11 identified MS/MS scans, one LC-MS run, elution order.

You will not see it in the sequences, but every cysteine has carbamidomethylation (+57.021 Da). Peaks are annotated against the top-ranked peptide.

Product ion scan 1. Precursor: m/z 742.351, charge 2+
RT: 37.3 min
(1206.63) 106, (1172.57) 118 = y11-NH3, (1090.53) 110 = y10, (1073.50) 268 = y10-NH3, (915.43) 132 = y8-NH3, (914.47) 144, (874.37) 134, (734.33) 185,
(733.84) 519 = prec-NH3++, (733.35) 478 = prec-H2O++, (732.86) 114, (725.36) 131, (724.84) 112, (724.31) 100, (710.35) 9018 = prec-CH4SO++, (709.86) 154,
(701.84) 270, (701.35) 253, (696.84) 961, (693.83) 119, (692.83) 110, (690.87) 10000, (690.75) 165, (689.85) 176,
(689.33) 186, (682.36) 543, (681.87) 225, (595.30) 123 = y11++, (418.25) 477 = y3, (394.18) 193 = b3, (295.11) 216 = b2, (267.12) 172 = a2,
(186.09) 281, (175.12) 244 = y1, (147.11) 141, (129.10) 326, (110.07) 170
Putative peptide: M(+15.99)FVGTAAQEDRSR
Certainty: 90%
Runners-up: nothing close

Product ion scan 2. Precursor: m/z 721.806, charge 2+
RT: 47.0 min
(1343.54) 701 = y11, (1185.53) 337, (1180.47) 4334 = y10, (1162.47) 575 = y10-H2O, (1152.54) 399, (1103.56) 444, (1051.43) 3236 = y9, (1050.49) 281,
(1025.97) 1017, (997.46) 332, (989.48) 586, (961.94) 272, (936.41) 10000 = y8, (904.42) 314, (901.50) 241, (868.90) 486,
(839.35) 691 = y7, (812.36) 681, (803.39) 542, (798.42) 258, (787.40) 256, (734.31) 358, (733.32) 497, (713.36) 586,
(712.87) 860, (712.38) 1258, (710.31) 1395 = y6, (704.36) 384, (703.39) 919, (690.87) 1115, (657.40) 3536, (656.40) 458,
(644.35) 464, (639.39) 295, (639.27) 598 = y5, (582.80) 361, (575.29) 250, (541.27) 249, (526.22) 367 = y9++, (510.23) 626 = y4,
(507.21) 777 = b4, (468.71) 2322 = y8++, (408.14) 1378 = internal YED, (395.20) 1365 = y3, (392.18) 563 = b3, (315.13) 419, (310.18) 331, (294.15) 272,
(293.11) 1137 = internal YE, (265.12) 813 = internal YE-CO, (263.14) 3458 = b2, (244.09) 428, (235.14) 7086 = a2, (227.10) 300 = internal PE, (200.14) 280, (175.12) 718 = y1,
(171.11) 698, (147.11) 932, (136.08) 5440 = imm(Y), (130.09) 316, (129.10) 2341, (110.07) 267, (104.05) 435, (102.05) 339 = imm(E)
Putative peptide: VYEDPEAEDGYR
Certainty: 99%
Runners-up: nothing close

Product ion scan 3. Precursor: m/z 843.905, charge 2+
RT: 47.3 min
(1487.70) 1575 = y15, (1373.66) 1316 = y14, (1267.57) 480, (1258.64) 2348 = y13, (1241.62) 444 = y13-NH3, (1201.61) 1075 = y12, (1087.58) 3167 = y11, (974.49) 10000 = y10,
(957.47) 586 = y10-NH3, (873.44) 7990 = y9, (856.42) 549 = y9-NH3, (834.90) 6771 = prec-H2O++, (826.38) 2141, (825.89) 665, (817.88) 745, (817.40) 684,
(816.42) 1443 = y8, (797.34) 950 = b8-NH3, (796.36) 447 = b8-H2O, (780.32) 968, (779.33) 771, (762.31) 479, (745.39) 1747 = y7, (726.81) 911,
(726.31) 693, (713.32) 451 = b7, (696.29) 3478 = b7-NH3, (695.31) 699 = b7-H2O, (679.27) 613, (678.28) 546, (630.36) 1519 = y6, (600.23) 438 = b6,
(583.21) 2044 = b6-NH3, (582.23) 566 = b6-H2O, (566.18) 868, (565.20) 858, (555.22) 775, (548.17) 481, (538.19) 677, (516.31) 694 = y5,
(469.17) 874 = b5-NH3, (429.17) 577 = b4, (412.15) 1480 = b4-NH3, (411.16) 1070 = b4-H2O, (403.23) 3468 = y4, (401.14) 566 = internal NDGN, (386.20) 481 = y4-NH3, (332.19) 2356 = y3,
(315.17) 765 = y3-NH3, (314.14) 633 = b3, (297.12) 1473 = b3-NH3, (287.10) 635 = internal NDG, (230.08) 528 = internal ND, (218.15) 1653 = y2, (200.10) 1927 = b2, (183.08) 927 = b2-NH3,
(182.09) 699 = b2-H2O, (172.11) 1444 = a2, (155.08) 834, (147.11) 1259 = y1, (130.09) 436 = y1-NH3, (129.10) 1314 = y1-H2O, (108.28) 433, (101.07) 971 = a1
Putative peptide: QANDGNLTGADNIANAK
Certainty: 99%
Runners-up: nothing close

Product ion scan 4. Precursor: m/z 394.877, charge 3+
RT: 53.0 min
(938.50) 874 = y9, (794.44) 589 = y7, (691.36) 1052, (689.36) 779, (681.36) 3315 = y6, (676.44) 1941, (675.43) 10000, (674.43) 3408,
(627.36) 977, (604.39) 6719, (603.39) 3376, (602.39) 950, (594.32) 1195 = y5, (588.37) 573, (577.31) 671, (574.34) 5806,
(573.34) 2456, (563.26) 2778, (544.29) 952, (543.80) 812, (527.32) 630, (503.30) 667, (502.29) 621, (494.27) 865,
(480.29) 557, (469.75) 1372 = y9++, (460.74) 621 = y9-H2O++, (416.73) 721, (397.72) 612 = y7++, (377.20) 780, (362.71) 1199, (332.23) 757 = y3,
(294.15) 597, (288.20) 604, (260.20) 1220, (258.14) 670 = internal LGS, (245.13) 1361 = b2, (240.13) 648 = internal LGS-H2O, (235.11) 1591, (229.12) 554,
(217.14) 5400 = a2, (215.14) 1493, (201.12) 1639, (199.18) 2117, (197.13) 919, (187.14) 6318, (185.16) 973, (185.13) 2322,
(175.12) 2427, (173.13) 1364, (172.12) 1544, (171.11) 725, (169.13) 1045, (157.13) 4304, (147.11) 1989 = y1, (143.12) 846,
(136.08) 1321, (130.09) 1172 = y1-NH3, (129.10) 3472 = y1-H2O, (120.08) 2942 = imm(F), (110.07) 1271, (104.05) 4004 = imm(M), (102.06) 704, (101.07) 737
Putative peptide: MLGSLSFDKGK
Certainty: 99%
Runners-up: nothing close

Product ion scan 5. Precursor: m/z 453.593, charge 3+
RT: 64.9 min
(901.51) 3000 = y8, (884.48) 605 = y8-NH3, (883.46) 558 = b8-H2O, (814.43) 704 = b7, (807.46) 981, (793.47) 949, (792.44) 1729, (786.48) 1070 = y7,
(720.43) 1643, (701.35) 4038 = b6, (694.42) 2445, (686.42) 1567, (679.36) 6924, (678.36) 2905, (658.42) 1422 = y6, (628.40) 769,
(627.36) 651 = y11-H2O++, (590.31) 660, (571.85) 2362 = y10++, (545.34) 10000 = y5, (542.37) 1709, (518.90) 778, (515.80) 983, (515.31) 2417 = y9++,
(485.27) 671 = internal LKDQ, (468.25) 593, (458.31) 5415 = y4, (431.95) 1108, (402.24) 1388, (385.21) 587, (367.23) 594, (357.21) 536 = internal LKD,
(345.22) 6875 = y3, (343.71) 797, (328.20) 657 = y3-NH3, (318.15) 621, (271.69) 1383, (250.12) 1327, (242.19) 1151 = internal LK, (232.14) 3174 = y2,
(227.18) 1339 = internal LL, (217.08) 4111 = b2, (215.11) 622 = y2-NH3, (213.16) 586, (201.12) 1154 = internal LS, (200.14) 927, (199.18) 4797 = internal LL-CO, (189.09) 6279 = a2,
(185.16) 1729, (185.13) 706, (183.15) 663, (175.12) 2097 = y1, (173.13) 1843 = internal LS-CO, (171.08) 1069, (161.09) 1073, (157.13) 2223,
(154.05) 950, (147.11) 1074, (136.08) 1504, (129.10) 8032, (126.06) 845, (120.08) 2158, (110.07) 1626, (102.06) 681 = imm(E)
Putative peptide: SELKDQLSLLGR
Certainty: 99%
Runners-up: nothing close

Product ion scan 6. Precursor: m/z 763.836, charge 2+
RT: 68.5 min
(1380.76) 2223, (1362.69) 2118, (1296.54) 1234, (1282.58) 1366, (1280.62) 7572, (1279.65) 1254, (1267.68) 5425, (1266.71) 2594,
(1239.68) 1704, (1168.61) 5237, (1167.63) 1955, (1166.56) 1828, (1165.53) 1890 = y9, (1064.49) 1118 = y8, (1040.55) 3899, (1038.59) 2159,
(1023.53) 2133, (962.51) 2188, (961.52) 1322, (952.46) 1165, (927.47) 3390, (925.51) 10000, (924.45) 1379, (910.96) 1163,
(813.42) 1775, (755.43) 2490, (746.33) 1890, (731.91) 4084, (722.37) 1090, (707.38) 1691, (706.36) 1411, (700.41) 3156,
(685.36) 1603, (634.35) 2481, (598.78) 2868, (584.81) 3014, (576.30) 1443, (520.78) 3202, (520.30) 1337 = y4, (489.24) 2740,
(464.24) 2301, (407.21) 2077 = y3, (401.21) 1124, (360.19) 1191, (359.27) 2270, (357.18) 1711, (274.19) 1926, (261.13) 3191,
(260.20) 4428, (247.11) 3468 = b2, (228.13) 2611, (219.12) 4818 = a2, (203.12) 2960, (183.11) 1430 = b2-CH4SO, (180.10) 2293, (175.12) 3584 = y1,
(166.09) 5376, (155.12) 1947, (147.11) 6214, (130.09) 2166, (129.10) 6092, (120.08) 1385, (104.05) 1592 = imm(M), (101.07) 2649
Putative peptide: M(+15.99)VDTNDEWIMTR
Certainty: 90%
Runners-up: nothing close
Apparently also in the isolation window: IM(+15.99)VELPGIKEPER, charge 2, m/z 763.92; its peaks: b2 261.13, b3 360.19, y3 401.21, b4 489.24, y8 925.51, y9 1038.59, y11 1266.71

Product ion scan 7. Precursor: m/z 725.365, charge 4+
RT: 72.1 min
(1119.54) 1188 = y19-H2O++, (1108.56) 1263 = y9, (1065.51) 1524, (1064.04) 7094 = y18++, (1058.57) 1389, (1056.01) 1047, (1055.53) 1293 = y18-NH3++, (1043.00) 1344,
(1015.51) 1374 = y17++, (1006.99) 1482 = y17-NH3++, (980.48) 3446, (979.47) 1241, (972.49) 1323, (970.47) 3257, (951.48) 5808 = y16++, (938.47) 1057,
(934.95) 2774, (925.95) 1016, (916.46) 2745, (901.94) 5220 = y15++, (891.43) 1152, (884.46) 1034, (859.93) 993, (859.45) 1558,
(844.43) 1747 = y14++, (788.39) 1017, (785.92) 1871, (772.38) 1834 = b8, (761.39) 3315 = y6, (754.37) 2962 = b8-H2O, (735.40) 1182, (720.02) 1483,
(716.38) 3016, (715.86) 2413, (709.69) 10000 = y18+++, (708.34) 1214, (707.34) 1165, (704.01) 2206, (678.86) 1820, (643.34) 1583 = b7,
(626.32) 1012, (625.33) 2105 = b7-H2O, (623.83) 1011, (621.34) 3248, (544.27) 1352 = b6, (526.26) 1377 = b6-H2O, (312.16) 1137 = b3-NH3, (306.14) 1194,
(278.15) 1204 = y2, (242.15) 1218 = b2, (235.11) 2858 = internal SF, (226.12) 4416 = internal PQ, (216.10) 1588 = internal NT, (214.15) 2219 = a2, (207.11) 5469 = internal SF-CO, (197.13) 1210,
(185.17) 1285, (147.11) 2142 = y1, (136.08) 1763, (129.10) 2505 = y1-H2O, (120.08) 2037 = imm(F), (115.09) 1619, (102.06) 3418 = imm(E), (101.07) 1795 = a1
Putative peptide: QLSASGVEPQVDNLNTHSFLPKEEMK
Certainty: 99%
Runners-up: nothing close

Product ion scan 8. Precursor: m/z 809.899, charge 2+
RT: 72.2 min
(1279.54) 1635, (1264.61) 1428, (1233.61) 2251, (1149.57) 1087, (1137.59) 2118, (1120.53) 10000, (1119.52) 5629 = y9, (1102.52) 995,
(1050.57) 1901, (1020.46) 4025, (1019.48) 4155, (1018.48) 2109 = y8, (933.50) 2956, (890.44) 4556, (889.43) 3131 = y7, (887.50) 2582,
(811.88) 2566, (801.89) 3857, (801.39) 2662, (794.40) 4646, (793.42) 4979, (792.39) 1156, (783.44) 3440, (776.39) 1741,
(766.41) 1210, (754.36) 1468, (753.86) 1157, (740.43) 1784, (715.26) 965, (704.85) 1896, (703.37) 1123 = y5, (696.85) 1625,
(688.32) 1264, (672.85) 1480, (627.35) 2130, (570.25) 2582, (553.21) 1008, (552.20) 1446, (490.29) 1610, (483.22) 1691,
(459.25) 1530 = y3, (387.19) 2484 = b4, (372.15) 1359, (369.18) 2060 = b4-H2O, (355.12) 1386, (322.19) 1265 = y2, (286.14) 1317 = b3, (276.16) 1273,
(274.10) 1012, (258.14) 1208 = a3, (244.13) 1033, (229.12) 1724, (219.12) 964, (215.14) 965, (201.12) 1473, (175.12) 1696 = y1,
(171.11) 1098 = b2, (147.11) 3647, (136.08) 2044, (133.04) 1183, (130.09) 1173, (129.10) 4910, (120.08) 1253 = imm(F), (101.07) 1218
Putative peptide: IGDTLTEGEMLHFR
Certainty: 99%
Runners-up: nothing close

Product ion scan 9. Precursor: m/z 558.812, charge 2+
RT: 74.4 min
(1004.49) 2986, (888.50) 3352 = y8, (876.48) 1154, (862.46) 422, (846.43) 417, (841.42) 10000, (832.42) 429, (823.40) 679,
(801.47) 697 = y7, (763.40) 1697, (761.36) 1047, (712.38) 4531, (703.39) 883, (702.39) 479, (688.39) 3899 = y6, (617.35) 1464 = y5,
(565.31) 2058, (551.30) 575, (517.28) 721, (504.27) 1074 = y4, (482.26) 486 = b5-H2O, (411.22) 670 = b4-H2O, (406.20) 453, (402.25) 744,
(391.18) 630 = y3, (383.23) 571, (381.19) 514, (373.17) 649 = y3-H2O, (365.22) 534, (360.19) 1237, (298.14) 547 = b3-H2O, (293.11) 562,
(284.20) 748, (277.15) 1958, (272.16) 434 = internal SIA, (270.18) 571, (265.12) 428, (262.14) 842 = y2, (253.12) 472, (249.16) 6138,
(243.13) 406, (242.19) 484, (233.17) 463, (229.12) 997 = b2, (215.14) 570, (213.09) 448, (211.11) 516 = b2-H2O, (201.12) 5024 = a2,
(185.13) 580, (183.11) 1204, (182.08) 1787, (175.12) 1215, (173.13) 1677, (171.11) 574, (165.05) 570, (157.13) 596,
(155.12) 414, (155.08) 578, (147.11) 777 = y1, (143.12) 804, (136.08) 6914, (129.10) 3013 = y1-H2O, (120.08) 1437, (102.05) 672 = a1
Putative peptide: EVSIALLEDK
Certainty: 99%
Runners-up: nothing close

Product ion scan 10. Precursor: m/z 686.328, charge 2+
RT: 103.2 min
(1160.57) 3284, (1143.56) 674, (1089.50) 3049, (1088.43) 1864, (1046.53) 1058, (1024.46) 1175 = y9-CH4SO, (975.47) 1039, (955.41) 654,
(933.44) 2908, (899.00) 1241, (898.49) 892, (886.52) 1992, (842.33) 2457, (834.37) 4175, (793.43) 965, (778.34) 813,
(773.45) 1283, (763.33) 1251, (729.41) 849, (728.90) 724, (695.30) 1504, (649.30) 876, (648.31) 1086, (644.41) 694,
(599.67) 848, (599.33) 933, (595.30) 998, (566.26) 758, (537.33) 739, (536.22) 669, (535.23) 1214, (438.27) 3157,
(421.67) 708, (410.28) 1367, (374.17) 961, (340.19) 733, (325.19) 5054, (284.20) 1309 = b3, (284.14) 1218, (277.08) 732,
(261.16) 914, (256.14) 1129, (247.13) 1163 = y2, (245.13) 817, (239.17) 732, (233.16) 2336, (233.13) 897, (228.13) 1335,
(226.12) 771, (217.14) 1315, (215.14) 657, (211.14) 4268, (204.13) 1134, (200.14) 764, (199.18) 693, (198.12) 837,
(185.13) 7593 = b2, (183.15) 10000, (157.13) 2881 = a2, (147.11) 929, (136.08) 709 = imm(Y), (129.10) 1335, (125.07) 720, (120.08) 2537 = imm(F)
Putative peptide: ALVPYTGFEM(+15.99)ID
Certainty: 90%
Runners-up: nothing close

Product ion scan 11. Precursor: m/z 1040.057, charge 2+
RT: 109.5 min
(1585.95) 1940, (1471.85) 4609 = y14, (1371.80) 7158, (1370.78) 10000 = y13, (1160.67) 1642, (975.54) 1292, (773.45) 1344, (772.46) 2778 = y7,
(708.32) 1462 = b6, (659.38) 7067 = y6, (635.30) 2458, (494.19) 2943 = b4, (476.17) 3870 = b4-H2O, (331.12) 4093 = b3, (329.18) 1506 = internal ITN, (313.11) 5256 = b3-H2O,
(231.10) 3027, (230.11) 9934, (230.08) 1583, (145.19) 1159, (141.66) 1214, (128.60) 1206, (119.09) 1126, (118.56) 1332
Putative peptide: DNTYITPLSTSILPSITNK with an M+1 precursor
Certainty: 90%
Runners-up: nothing close

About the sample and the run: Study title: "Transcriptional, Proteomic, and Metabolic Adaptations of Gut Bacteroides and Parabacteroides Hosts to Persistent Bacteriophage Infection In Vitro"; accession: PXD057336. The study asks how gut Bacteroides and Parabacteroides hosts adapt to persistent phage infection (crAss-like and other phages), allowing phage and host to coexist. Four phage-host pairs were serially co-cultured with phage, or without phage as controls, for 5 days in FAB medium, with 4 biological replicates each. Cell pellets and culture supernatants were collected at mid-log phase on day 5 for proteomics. Proteins were digested with trypsin. MS2 spectra: HCD, acquired on Orbitrap Exploris 480.